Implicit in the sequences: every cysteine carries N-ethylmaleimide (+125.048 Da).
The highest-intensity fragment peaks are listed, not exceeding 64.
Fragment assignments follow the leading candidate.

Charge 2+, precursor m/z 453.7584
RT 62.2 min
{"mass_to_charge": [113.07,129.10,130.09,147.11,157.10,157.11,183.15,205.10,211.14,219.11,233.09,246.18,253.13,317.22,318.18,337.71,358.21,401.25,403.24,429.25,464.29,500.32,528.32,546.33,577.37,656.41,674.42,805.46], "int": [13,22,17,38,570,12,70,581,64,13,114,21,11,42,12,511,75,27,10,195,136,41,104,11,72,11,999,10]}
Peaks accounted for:
- 129.10: y1-H2O
- 130.09: y1-NH3
- 147.11: y1
- 183.15: int(PL-CO)
- 205.10: a2
- 211.14: int(PL)
- 219.11: int(FA)
- 233.09: b2
- 246.18: y2
- 317.22: y3
- 318.18: int(FAV)
- 337.71: y6^2
- 358.21: int(PLF)
- 403.24: y7^2
- 429.25: int(PLFA)
- 464.29: y4
- 528.32: int(PLFAV)
- 577.37: y5
- 674.42: y6
- 805.46: y7
Proposed peptide: TMPLFAVK
Probability: 0.99
Molecular formula: C43H71N9O10S
Calculated monoisotopic mass: 905.5045 Da
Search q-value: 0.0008
Residues whose order the peaks leave open: none

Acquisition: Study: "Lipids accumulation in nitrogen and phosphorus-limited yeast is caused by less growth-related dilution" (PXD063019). The study's record names Yarrowia lipolytica and Rhodotorula toruloides. Proteins were proteolysed with trypsin. The peptide ions were fragmented by HCD.